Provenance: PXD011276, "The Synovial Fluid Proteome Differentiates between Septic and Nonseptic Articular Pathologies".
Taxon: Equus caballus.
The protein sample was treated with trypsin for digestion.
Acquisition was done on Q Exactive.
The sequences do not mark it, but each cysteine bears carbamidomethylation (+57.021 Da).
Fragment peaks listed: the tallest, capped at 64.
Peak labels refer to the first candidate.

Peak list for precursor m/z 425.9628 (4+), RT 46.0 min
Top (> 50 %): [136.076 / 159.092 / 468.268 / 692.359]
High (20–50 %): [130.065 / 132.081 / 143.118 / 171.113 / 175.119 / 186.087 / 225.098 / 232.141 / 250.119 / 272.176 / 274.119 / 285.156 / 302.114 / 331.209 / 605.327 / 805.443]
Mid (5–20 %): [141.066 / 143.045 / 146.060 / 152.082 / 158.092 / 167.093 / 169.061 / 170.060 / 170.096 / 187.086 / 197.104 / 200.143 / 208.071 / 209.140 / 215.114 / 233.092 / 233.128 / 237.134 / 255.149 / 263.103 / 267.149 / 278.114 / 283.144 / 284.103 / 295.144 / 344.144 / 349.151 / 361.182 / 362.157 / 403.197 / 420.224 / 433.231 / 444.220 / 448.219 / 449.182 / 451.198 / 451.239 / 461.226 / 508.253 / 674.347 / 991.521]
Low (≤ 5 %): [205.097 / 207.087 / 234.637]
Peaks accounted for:
y(1) +R	175.119
y(2) +G	232.141
y(3) +V	331.209
y(4) +H	468.268
y(4)++	234.637
y(5) +H	605.327
y(6) +S	692.359
y(7) +I	805.443
y(8) +W	991.521
b(2) +VA	171.113
b(3) +N	285.156
b(4) +Y	448.219
y(1)-NH3	158.092
y(2)-NH3	215.114
y(4)-NH3	451.239
y(6)-H2O	674.347
b(3)-H2O	267.149
a(2)	143.118
a(4)	420.224
int. AN	186.087
int. SH-CO	197.104
int. SH-H2O	207.087
int. HV-CO	209.140
int. SH	225.098
int. HV	237.134
int. NY-CO	250.119
int. FD	263.103
int. DW-CO	274.119
int. NY	278.114
int. DW	302.114
int. SHH-H2O	344.144
int. ANY	349.151
int. SHH	362.157
int. FDW	449.182
int. SHHV	461.226
imm Y	136.076
imm W	159.092
Likeliest peptide: VANYFDWISHHVGR (99%)
Molecular formula: C79H109N23O20
Precursor mass error: +0.1 ppm
Share of listed intensity explained: 76%
Bond coverage: 11 of 13
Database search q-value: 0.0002
Protein: Complement factor I (CFI, A0A9L0RE17)
Position in protein: 650-663
Protein's organism: Equus caballus
Observed mass: 1699.822 Da
Residues the ladder does not order: V1-A2, F5-D6